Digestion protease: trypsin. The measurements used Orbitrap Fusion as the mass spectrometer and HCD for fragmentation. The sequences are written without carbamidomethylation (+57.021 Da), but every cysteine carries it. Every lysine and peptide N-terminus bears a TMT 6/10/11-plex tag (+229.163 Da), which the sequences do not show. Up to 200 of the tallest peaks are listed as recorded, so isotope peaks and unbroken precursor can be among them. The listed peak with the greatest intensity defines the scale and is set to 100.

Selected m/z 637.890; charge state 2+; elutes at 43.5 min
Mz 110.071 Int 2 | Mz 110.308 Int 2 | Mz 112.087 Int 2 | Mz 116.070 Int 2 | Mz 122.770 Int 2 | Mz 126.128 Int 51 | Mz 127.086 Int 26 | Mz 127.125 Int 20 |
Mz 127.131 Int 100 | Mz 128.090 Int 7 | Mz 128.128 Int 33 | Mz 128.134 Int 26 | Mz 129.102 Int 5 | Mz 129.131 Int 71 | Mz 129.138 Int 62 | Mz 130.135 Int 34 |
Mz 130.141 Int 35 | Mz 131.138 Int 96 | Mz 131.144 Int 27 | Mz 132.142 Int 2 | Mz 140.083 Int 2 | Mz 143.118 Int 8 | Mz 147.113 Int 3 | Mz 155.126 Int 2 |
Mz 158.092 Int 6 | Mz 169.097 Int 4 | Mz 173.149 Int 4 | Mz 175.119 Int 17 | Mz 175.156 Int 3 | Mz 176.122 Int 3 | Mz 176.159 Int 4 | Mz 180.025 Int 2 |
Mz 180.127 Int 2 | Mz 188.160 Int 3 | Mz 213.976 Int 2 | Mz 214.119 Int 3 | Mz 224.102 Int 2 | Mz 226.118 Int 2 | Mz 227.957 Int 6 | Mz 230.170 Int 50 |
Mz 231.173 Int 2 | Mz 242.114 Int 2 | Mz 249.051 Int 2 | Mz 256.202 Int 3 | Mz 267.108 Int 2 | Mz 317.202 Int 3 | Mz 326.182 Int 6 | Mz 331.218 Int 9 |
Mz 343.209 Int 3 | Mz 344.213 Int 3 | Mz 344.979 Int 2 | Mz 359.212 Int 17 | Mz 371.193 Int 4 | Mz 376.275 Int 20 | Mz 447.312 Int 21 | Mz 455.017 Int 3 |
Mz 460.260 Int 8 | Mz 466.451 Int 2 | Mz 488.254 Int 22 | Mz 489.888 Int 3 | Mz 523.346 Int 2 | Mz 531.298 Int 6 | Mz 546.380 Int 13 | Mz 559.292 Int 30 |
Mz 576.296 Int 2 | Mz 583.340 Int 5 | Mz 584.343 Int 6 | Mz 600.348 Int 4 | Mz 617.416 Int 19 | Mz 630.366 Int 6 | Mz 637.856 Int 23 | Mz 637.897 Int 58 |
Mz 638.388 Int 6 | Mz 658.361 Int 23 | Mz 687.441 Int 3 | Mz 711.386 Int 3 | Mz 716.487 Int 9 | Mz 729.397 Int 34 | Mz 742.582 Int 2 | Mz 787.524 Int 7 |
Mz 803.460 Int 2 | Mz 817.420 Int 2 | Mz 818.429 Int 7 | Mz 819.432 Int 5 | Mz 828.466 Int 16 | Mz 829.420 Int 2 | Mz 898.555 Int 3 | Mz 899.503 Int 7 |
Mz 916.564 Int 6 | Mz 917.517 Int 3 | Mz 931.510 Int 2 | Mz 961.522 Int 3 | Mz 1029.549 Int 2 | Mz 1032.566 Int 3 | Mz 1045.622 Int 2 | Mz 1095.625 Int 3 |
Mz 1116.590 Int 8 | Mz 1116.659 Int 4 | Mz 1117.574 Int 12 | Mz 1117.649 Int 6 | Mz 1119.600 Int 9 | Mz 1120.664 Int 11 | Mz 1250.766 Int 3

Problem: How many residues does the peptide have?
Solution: 8 amino acid residues.

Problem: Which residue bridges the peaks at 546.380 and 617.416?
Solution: The spacing of 71.036 matches alanine (A), whose residue mass is 71.037.

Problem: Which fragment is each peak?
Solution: 376.275: y1 +K; 447.312: y2 +A; 546.380: y3 +V; 617.416: y4 +A; 716.487: y5 +V; 787.524: y6 +A; 916.564: y7 +E; 359.212: b1 +E; 488.254: b2 +E; 559.292: b3 +A; 658.361: b4 +V; 729.397: b5 +A; 828.466: b6 +V; 899.503: b7 +A; 898.555: y7-H2O; 711.386: b5-H2O; 331.218: a1; 460.260: a2; 531.298: a3; 630.366: a4; 371.193: int. EAVA; 230.170: intact tag; 126.128: tag reporter; 127.125: tag reporter; 127.131: tag reporter; 128.128: tag reporter; 128.134: tag reporter; 129.131: tag reporter; 129.138: tag reporter; 130.135: tag reporter; 130.141: tag reporter; 131.138: tag reporter; 131.144: tag reporter; 132.142: tag reporter 13C; 231.173: intact tag 13C

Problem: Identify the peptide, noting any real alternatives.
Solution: EEAVAVAK (confident)

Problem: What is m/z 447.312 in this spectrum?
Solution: mz=447.312; ion=y2; description=the last 2 residues (AK), charge 1+